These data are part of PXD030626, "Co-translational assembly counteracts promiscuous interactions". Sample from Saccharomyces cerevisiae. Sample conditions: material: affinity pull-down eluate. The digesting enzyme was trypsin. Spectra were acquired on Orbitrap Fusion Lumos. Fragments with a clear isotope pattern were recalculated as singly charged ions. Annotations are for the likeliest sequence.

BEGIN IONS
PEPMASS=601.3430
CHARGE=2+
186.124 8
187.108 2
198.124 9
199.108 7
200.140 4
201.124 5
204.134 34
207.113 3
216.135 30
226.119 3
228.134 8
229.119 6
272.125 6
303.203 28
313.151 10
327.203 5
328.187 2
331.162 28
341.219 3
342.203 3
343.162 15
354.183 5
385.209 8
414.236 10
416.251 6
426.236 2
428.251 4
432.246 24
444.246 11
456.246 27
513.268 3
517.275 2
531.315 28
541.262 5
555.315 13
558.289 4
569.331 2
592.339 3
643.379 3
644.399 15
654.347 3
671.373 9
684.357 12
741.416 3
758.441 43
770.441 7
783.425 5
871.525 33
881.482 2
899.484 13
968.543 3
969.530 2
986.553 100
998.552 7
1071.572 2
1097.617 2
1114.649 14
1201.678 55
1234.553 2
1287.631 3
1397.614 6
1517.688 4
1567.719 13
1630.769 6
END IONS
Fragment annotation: 186.124 is y2-H2O+ | 187.108 is y2-NH3+ | 198.124 is b2-H2O+ | 199.108 is b2-NH3+ | 200.140 is int(IN-CO) | 201.124 is int(DI-CO) | 204.134 is y2+ | 216.135 is b2+ | 228.134 is int(IN) | 229.119 is int(DI) | 303.203 is y3+ | 313.151 is b3-H2O+ | 327.203 is int(NIV) | 328.187 is int(VEV) | 331.162 is b3+ | 341.219 is int(INI) | 342.203 is int(IVE) | 343.162 is int(DIN) | 385.209 is int(VEVG) | 414.236 is y4-H2O+ | 416.251 is a4+ | 426.236 is b4-H2O+ | 432.246 is y4+ | 444.246 is b4+ | 456.246 is int(DINI) | 531.315 is y5+ | 541.262 is b5-NH3+ | 558.289 is b5+ | 592.339 is parent-H2O++ | 643.379 is a6+ | 644.399 is y6+ | 654.347 is b6-NH3+ | 671.373 is b6+ | 741.416 is y7-NH3+ | 758.441 is y7+ | 770.441 is b7+ | 871.525 is y8+ | 881.482 is b8-H2O+ | 899.484 is b8+ | 968.543 is y9-H2O+ | 969.530 is y9-NH3+ | 986.553 is y9+ | 998.552 is b9+ | 1097.617 is y10-NH3+ | 1114.649 is y10+ | 1201.678 is parent+
Best match: SKDINIVEVGK (confidence 99%)
Molecular formula: C52H92N14O18 | Calculated mass: 1200.6714 Da | Share of listed intensity explained: 87% | Cleavages seen: 9 of 10 | Protein's organism: Saccharomyces cerevisiae | Precursor neutral mass: 1200.671 Da